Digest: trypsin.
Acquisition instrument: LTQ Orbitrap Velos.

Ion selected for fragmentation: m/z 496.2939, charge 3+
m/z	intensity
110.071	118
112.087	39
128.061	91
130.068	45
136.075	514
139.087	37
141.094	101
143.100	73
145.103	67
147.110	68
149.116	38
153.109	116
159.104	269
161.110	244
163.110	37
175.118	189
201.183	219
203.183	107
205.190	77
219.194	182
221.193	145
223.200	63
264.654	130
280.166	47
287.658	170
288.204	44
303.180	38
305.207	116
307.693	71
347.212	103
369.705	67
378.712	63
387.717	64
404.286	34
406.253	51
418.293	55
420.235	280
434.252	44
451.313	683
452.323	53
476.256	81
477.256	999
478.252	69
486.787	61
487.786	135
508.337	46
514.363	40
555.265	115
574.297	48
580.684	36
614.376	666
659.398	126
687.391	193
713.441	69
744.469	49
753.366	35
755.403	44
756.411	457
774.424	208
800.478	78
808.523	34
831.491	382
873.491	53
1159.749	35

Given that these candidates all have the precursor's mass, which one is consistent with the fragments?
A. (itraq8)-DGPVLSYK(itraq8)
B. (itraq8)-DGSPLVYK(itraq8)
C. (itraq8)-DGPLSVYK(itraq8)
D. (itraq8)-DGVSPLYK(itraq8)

Candidate C, (itraq8)-DGPLSVYK(itraq8). Count the b and y ions that match: 6 for A, 8 for B, 10 for C and 6 for D.

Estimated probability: 0.99
Matched peaks:
  477.256 b2
  451.313 y1
  614.376 y2
  136.075 imm(Y)
  756.411 b5-H2O
  420.235 b1
  774.424 b5
  687.391 b4
  659.398 a4
  305.207 cleaved tag
  800.478 y4
  307.693 y2^2
  713.441 y3
  873.491 b6